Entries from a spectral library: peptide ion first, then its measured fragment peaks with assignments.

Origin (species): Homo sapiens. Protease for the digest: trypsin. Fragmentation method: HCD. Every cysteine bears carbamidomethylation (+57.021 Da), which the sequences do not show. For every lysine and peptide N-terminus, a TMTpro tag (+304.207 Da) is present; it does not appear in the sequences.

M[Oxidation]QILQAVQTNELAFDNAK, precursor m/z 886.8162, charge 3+
110.071 ... 13
120.081 ... 25 immonium F
175.118 ... 16
230.171 ... 15
242.149 ... 13 internal QI
244.093 ... 14 internal NE
272.171 ... 34
305.215 ... 19 tag ion
333.203 ... 22
345.140 ... 13 internal TNE
347.201 ... 32
403.742 ... 24
451.321 ... 56 y1
467.771 ... 12
468.272 ... 13
503.290 ... 48
522.357 ... 26 y2
580.308 ... 29 b2
629.394 ... 12 b3-CH4SO
636.400 ... 38 y3
693.392 ... 58 b3
742.478 ... 14 b4-CH4SO
751.426 ... 43 y4
789.418 ... 12
806.475 ... 44 b4
823.405 ... 23
837.977 ... 71
838.479 ... 100
847.484 ... 13
870.538 ... 15 b5-CH4SO
898.495 ... 37 y5
934.535 ... 38 b5
941.574 ... 16 b6-CH4SO
969.531 ... 31 y6
1005.571 ... 44 b6
1040.640 ... 15 b7-CH4SO
1104.641 ... 37 b7
1513.812 ... 23
1514.813 ... 36
1519.818 ... 12
Conf.: high